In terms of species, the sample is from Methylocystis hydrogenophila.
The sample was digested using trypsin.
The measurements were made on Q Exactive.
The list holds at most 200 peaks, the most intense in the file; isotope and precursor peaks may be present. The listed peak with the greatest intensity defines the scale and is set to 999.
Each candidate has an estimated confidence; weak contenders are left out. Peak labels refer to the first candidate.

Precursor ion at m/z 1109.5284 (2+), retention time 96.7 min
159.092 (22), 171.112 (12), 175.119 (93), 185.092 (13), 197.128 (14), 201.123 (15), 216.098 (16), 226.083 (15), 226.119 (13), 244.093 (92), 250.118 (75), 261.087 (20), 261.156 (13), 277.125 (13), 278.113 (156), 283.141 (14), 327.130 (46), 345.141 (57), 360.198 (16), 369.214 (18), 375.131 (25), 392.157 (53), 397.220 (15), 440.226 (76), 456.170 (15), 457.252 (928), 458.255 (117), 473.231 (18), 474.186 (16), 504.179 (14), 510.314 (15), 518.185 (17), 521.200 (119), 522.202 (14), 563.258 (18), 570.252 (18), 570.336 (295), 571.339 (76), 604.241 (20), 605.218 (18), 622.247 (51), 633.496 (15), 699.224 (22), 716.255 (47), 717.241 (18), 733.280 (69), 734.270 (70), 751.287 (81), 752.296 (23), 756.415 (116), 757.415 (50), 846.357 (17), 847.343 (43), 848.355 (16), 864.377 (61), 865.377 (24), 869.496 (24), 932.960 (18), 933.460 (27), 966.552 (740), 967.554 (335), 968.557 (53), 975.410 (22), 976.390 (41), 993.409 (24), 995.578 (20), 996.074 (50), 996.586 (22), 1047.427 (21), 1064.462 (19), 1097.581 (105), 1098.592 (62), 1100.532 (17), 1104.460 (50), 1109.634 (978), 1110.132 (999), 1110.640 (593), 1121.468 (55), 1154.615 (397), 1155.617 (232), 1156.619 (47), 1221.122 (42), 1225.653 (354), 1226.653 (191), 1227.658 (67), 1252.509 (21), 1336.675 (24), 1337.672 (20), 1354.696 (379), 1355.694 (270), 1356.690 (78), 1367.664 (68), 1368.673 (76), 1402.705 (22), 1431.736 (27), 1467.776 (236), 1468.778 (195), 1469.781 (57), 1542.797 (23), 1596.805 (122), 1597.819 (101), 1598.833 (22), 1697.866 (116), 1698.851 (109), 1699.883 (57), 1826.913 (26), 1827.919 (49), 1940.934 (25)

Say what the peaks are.
mz,ion
159.092,immonium W
175.119,y1
216.098,NE-CO internal
226.083,NE-H2O internal
244.093,NE internal
250.118,a2
261.087,b2-NH3
278.113,b2
283.141,PGQ internal
327.130,NET-H2O internal
345.141,NET internal
360.198,y3
375.131,b3-NH3
392.157,b3
440.226,y4-NH3
457.252,y4
458.255,y4 iso1
474.186,NETE internal
504.179,b4-NH3
521.200,b4
522.202,b4 iso1
570.336,y5
571.339,y5 iso1
604.241,b5-H2O
605.218,b5-NH3
622.247,b5
733.280,b6-H2O
734.270,b6-NH3
751.287,b6
752.296,b6 iso1
756.415,y6
757.415,y6 iso1
846.357,b7-H2O
847.343,b7-NH3
864.377,b7
865.377,b7 iso1
869.496,y7
966.552,y8
967.554,y8 iso1
968.557,y8 iso2
975.410,b8-H2O
976.390,b8-NH3
993.409,b8
1047.427,b9-NH3
1064.462,b9
1097.581,y9
1098.592,y9 iso1
1100.532,prec-H2O^2
1104.460,b10-NH3
1121.468,b10
1154.615,y10
1155.617,y10 iso1
1156.619,y10 iso2
1225.653,y11
1226.653,y11 iso1
1227.658,y11 iso2
1252.509,b11
1336.675,y12-H2O
1337.672,y12-H2O iso1
1354.696,y12
1355.694,y12 iso1
1356.690,y12 iso2
1467.776,y13
1468.778,y13 iso1
1469.781,y13 iso2
1596.805,y14
1597.819,y14 iso1
1598.833,y14 iso2
1697.866,y15
1826.913,y16
1827.919,y16 iso1
1940.934,y17

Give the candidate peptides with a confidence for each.
NYNETEIEAGMPLWLPGQR (99%)

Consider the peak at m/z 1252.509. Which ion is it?
m/z 1252.509 is b11: the first 11 residues (NYNETEIEAGM), charge 1+.

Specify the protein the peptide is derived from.
TolC family protein (EHO51_19025, A0A3G8MAL5, Methylocystis rosea), residues 123 to 141.

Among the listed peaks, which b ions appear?
b2, b3, b4, b5, b6, b7, b8, b9, b10 and b11.

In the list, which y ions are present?
y1, y3, y4, y5, y6, y7, y8, y9, y10, y11, y12, y13, y14, y15, y16 and y17.